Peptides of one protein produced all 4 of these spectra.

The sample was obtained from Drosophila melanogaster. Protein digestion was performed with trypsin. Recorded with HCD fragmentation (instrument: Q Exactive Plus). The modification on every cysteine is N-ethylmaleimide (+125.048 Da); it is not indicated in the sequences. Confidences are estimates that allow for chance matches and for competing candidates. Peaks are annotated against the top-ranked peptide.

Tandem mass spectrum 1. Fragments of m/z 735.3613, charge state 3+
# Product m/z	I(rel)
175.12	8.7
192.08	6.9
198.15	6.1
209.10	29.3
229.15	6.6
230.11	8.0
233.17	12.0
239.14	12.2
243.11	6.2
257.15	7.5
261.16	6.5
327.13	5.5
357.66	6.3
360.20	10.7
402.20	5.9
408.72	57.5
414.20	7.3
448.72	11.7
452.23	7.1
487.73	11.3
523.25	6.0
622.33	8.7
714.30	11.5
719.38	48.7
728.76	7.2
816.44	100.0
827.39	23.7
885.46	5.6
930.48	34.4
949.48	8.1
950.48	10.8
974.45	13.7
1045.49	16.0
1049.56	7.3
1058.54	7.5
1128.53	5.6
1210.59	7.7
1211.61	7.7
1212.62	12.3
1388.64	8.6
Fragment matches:
y1 175.12
y4 452.23
y6 622.33
y7 719.38
y7++ 360.20
y8 816.44
y8++ 408.72
y9 930.48
y10 1058.54
b2 209.10
b6 714.30
b6++ 357.66
b7 827.39
b7++ 414.20
b8 974.45
b8++ 487.73
b9 1045.49
b9++ 523.25
b12 1388.64
y12-H2O 1212.62
b10-H2O 1128.53
internal-TQ 230.11
internal-LF-CO 233.17
internal-QN 243.11
internal-LF 261.16
Proposed peptides: {"AHPNFM[Oxidation]LFATQNPPGLYGGR": 0.99}

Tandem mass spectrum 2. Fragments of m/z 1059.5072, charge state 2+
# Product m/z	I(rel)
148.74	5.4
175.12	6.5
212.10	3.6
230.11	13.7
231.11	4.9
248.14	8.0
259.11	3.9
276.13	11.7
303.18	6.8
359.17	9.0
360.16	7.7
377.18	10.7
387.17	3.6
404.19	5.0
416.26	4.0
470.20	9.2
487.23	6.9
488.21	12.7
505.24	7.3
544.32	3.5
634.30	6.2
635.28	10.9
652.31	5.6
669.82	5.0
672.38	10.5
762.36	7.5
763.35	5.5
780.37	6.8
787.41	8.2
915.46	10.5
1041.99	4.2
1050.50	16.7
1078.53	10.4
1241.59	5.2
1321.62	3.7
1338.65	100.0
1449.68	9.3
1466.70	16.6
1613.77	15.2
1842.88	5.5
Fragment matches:
y1 175.12
y2 303.18
y3 416.26
y4 544.32
y5 672.38
y6 787.41
y7 915.46
y8 1078.53
y9 1241.59
y10 1338.65
y10++ 669.82
y11 1466.70
y12 1613.77
y14 1842.88
b2 276.13
b3 377.18
b4 505.24
b5 652.31
b6 780.37
y10-NH3 1321.62
y11-NH3 1449.68
b2-NH3 259.11
b3-H2O 359.17
b3-NH3 360.16
b4-H2O 487.23
b4-NH3 488.21
b5-H2O 634.30
b5-NH3 635.28
b6-H2O 762.36
b6-NH3 763.35
a2 248.14
precursor-H2O++ 1050.50
internal-TQ-H2O 212.10
internal-TQ 230.11
internal-QFQ 404.19
Proposed peptides: {"QFTQFQPYYQDQQIQR": 0.99}

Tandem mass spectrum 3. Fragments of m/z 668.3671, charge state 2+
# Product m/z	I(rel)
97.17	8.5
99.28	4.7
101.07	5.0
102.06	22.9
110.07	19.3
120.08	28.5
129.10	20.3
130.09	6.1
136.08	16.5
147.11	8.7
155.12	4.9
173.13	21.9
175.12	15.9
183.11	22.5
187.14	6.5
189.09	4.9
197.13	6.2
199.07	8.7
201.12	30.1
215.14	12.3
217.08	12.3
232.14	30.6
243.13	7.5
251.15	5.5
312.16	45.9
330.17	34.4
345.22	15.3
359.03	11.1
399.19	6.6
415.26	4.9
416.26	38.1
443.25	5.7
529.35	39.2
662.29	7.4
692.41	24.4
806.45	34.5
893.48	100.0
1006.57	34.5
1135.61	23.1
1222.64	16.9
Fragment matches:
y1 175.12
y2 232.14
y3 345.22
y4 416.26
y5 529.35
y6 692.41
y7 806.45
y8 893.48
y9 1006.57
y10 1135.61
y11 1222.64
b2 201.12
b3 330.17
b4 443.25
b2-H2O 183.11
b3-H2O 312.16
a2 173.13
a4 415.26
internal-SE-CO 189.09
internal-SE-H2O 199.07
internal-EL-CO 215.14
internal-SE 217.08
internal-EL 243.13
imm(E) 102.06
imm(Y) 136.08
Proposed peptides: {"LSELSNYIALGR": 0.99}

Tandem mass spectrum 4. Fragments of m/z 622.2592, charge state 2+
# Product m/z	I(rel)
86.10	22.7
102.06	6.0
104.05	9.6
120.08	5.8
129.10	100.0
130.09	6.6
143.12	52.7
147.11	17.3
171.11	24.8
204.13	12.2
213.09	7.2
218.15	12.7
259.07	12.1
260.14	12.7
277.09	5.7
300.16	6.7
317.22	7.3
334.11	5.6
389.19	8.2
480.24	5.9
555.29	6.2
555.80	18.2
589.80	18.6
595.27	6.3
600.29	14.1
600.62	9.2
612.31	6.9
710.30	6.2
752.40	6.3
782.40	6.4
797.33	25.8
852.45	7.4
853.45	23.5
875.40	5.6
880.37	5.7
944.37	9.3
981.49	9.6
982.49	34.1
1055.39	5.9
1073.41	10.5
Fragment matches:
y1 147.11
y2 218.15
y4 480.24
y5 595.27
y6 710.30
y7 797.33
y8 944.37
y9 1073.41
b2 171.11
b3 300.16
y1-H2O 129.10
y1-NH3 130.09
y8-CH4SO 880.37
y9-H2O 1055.39
a2 143.12
imm(L/I) 86.10
imm(E) 102.06
imm(M) 104.05
imm(F) 120.08
Proposed peptides: {"GIEM[Oxidation]SDDFDAK": 0.99}
Another precursor seems to contribute: MKETAEAYLGK (2+), giving y2 204.13, b2 260.14, y3 317.22, b3 389.19, y8 852.45, y9 981.49

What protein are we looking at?
Midasin (Dmel\CG13185, A8DYB0).